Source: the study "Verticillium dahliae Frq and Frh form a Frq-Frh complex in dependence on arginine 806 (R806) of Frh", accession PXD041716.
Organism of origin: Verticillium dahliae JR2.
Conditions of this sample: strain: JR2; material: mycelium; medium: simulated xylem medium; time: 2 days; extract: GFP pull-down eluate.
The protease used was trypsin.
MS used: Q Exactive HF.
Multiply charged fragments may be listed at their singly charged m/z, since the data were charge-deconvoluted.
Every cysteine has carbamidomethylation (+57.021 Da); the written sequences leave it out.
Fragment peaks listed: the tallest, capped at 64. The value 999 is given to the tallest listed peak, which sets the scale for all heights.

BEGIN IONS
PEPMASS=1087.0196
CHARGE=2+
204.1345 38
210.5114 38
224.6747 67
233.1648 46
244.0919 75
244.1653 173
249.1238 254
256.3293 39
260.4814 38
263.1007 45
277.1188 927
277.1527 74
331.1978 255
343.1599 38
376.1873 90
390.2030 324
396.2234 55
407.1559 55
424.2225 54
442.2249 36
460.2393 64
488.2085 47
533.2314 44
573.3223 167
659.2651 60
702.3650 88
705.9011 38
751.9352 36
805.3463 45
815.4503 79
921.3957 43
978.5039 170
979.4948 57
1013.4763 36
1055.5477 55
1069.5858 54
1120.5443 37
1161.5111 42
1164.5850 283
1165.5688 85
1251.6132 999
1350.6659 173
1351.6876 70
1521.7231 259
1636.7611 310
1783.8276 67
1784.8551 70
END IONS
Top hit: FELFDGNVSGEYLELESPK
Match confidence: 99%
PTMs: none
Molecular formula: C99H145N21O34
Calculated monoisotopic mass: 2172.0263 Da
Mass error: -0.8 ppm
Intensity explained: 79%
Bonds covered: 15 of 18
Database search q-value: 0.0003
Taxon: Verticillium dahliae
Neutral mass: 2172.025 Da
Peak identities: 244.17 is y2, 249.12 is a2, 263.10 is internal-FD, 277.12 is b2, 277.15 is internal-YL, 331.20 is y3, 376.19 is internal-LFD, 390.20 is b3, 442.22 is y4-H2O, 460.24 is y4, 573.32 is y5, 702.37 is y6, 805.35 is b7-H2O, 815.45 is y7, 978.50 is y8, 1013.48 is y18^2, 1164.59 is y10, 1251.61 is y11, 1350.67 is y12, 1521.72 is y14, 1636.76 is y15, 1783.83 is y16